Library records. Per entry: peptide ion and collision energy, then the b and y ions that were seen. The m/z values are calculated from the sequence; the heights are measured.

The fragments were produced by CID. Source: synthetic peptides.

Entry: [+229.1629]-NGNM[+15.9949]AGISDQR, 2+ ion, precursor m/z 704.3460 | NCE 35
303.178 879 y2
675.342 40 y6
903.456 80 b7
1105.515 999 b9

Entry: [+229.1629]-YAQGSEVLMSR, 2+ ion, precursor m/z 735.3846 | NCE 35
262.151 30 y2
393.234 490 b1
464.271 330 b2
506.276 100 y4
592.329 280 b3
605.344 480 y5
649.351 170 b4
821.419 70 y7
865.425 679 b6
878.440 430 y8
964.494 480 b7
1006.499 260 y9
1077.578 999 b8
1208.618 130 b9
1295.650 130 b10

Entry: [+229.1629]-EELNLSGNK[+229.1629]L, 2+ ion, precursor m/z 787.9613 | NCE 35
359.213 440 b1
487.795 40 y7^2
488.255 859 b2
489.360 310 y2
601.339 450 b3
603.403 150 y3
660.424 539 y4
715.382 839 b4
722.414 669 b9^2
747.456 999 y5
828.466 659 b5
860.540 490 y6
915.498 360 b6
972.520 100 b7
974.583 729 y7
1086.563 260 b8
1087.667 749 y8
1216.710 390 y9

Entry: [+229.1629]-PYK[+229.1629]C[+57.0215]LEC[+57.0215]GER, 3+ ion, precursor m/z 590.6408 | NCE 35
175.119 89 y1
361.183 44 y3
424.276 133 b3^2
462.189 67 y7^2
490.286 155 b2
504.291 333 b4^2
521.214 355 y4
560.833 688 b5^2
625.354 843 b6^2
640.818 111 y8^2
650.256 67 y5
705.370 266 b7^2
722.350 133 y9^2
733.880 200 b8^2
763.340 89 y6
798.402 999 b9^2
923.371 67 y7

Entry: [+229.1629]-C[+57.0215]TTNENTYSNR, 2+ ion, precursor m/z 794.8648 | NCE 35
289.162 23 y2
320.656 23 y5^2
376.194 163 y3
377.678 46 y6^2
390.201 488 b1
491.249 163 b2
499.220 70 y8^2
539.257 209 y4
549.744 46 y9^2
592.296 372 b3
640.305 256 y5
706.339 418 b4
754.348 999 y6
835.382 906 b5
883.390 279 y7
949.425 558 b6
997.433 349 y8
1050.472 279 b7
1098.481 395 y9
1199.529 743 y10
1213.536 349 b8
1300.568 163 b9
1414.611 372 b10

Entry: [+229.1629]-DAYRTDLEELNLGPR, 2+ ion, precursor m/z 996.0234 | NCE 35
345.197 70 b1
416.234 40 b2
442.277 30 y4
556.320 20 y5
579.298 20 b3
597.304 10 b8^2
661.825 10 b9^2
669.404 160 y6
706.878 20 y12^2
718.367 30 b10^2
735.399 30 b4
775.388 100 b11^2
788.410 20 y13^2
798.447 160 y7
823.928 999 y14^2
831.930 40 b12^2
836.446 20 b5
860.441 40 b13^2
908.968 80 b14^2
927.489 50 y8
951.473 350 b6
1040.573 460 y9
1064.557 20 b7
1155.600 60 y10
1193.600 90 b8
1256.648 90 y11
1322.643 100 b9
1435.727 20 b10
1549.770 30 b11
1646.850 20 y14
1662.854 30 b12
1719.875 30 b13
1816.928 30 b14

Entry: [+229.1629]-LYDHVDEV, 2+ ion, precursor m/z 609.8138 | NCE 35
343.254 10 b1
362.156 20 y3
379.705 260 b4^2
429.240 140 b5^2
461.224 20 y4
486.753 569 b6^2
506.318 20 b2
551.274 999 b7^2
598.283 30 y5
621.345 140 b3
758.403 200 b4
857.472 170 b5
876.373 20 y7
972.499 30 b6

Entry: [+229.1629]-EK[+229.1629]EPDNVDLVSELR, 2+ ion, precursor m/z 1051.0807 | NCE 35
359.213 30 b1
504.278 30 y4
603.346 30 y5
635.856 20 b7^2
693.349 210 y12^2
716.471 999 b2
749.911 90 b9^2
799.445 90 b10^2
831.457 50 y7
842.962 20 b11^2
845.513 420 b3
871.978 280 y13^2
907.483 70 b12^2
930.525 30 y8
942.566 20 b4
964.025 100 b13^2
1044.568 30 y9
1057.593 350 b5
1159.595 20 y10
1171.636 60 b6
1256.648 420 y11
1270.704 40 b7
1385.691 589 y12
1498.815 40 b9
1597.884 50 b10
1742.949 30 y13
1813.958 70 b12
1927.042 50 b13

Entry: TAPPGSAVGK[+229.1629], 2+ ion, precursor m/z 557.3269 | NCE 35
433.297 30 y2
471.285 999 y8^2
532.366 20 y3
582.288 10 b7
681.357 20 b8
844.509 20 y7

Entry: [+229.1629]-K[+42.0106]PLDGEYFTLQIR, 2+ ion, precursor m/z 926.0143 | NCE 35
400.276 490 b1
416.262 20 y3
497.328 20 b2
529.346 30 y4
610.413 40 b3
611.321 20 b8^2
630.393 30 y5
661.845 30 b9^2
725.440 769 b4
726.380 180 y12^2
777.462 30 y6
782.461 20 b5
838.958 10 b12^2
911.504 100 b6
940.525 120 y7
1069.568 10 y8
1074.567 60 b7
1126.589 959 y9
1221.635 40 b8
1241.616 70 y10
1322.683 20 b9
1354.700 20 y11
1435.767 40 b10
1451.753 999 y12
1563.826 20 b11
1676.910 40 b12

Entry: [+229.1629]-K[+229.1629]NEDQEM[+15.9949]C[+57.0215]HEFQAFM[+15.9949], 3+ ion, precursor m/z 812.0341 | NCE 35
313.122 185 y2
384.159 74 y3
415.760 37 b3^2
473.274 555 b4^2
512.217 74 y4
537.303 37 b5^2
587.428 111 b1
601.825 185 b6^2
659.286 148 y5
675.342 259 b7^2
681.252 111 y10^2
755.358 148 b8^2
788.328 74 y6
823.887 148 b9^2
830.514 37 b3
888.408 555 b10^2
945.541 148 b4
961.943 518 b11^2
1025.972 740 b12^2
1061.490 999 b13^2
1135.025 296 b14^2
1489.554 37 y11

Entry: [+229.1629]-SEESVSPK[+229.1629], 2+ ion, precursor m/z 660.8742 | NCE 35
317.202 110 b1
376.276 350 y1
446.245 280 b2
473.328 999 y2
560.361 490 y3
575.287 559 b3
662.319 40 b4
746.461 390 y5
761.388 440 b5
848.420 629 b6
875.504 230 y6
945.473 20 b7
1004.546 100 y7